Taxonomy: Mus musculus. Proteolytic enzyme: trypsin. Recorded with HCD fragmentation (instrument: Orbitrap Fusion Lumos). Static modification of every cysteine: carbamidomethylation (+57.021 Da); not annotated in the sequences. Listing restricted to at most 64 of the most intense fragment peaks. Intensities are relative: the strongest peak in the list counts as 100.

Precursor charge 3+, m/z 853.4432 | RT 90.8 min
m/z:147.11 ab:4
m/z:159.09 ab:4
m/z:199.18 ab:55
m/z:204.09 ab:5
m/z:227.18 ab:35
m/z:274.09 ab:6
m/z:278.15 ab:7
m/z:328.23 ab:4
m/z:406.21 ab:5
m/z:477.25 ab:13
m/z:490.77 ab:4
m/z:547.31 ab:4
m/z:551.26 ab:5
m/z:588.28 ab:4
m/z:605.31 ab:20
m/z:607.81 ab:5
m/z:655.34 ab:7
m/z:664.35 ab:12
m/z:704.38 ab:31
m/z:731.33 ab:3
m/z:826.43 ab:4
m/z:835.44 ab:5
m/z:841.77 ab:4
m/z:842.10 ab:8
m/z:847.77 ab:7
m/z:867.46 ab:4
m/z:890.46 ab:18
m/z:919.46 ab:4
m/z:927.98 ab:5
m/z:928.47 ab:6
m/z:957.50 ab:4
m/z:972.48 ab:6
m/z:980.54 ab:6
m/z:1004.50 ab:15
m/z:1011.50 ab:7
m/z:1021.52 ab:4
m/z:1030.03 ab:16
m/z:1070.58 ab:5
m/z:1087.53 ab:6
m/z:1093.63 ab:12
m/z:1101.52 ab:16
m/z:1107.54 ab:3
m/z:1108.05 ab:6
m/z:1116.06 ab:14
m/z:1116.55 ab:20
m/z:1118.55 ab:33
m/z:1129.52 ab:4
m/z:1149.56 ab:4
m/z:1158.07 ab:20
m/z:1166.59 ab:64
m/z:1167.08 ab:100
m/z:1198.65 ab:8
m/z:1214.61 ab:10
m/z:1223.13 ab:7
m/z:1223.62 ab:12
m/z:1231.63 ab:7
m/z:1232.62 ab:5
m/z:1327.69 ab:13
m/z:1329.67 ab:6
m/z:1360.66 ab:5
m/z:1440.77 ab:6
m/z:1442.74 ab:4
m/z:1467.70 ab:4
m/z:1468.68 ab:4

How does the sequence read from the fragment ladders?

The neutral mass is 2557.308 Da for the 3+ precursor at m/z 853.4432.

y ladder, starting at 19.018 for water plus a proton, read from the C-terminus:
y1 147.11: +128.09 = K
y2 278.15: +131.04 = M
y3 406.21: +128.06 = Q
y4 477.25: +71.04 = A
y5 605.31: +128.06 = Q
y6 704.38: +99.07 = V
y7 890.46: +186.08 = W
y8 1004.50: +114.04 = N
y9 1118.55: +114.05 = N
y10 1231.63: +113.08 = L/I
Last y ion to MH+: 1326.69 = unidentified residues

Reading from the N-terminal end, the b series starts at a proton (1.007):
b2 227.18: +226.17 = a gap consistent with L/I + L/I
b3 328.23: +101.05 = T
b? 957.50: +629.27 = unidentified residues
b? 1070.58: +113.08 = L/I
b? 1198.65: +128.07 = Q
b? 1327.69: +129.04 = E
b? 1440.77: +113.08 = L/I

Result: <226.17>T<629.27>LQELNNWVQAQMK, incomplete where a mass is shown. L = Leu or Ile.

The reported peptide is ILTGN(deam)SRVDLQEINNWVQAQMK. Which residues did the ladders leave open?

- IL: calculated 226.168, observed 226.17
- GN(deam)SRVD: calculated 629.277, observed 629.27
The whole peptide comes to 2557.296 Da, against 2557.308 measured.

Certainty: 0.98
Annotated peaks: 147.11 y1, 159.09 imm W, 199.18 a2, 227.18 b2, 278.15 y2, 328.23 b3, 406.21 y3, 477.25 y4, 551.26 y9-NH3^2, 588.28 y5-NH3, 605.31 y5, 607.81 y10-NH3^2, 655.34 b12-H2O^2, 664.35 b12^2, 704.38 y6, 826.43 b15-NH3^2, 847.77 p-NH3^3, 890.46 y7, 919.46 b16-NH3^2, 927.98 b16^2, 957.50 b9, 1004.50 y8, 1021.52 y17-NH3^2, 1030.03 y17^2, 1070.58 b10, 1087.53 y18^2, 1101.52 y9-NH3, 1107.54 y19-NH3^2, 1108.05 y19-NH3^2 iso1, 1116.06 y19^2, 1116.55 y19^2 iso1, 1118.55 y9, 1158.07 y20-NH3^2, 1166.59 y20^2, 1167.08 y20^2 iso1, 1198.65 b11, 1214.61 y10-NH3, 1223.13 y21^2, 1223.62 y21^2 iso1, 1231.63 y10, 1327.69 b12, 1440.77 b13